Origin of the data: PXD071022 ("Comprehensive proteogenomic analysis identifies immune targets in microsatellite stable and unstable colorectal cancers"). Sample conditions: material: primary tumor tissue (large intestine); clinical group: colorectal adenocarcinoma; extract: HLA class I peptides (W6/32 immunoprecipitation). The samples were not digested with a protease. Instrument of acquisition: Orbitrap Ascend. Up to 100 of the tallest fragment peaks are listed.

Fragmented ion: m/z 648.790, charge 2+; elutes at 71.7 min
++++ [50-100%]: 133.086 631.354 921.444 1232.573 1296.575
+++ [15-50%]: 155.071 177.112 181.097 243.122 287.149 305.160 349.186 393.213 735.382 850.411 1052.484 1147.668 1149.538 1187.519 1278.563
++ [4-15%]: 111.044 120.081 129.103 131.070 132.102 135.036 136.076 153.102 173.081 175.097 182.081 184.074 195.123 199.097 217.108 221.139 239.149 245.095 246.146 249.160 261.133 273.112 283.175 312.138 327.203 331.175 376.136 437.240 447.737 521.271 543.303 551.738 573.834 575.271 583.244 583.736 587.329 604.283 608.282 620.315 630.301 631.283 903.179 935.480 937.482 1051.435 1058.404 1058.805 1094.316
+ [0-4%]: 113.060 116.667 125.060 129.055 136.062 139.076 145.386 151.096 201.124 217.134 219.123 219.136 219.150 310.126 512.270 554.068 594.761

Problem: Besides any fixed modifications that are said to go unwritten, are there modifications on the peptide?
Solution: Yes, the peptide has oxidation on M1.

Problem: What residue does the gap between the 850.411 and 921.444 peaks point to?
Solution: Between the peaks lies a gap of 71.033, matching alanine (A), for which the residue mass is 71.037.

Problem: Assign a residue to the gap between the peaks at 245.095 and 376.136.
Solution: Observed 131.041, residue mass 131.040, matched to methionine (M).

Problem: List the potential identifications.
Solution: M[Oxidation]PMADGREFNL
Confidence in the match: 99%

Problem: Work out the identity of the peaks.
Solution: y1 (132.10) | y2 (246.15) | y3 (393.21) | y6 (735.38) | y7 (850.41) | y8 (921.44) | y9 (1052.48) | y10 (1149.54) | y10++ (575.27) | b2 (245.10) | b3 (376.14) | b9 (1051.44) | b10++ (583.24) | b2-CH4SO (181.10) | b3-CH4SO (312.14) | prec (1296.58) | imm(F) (120.08)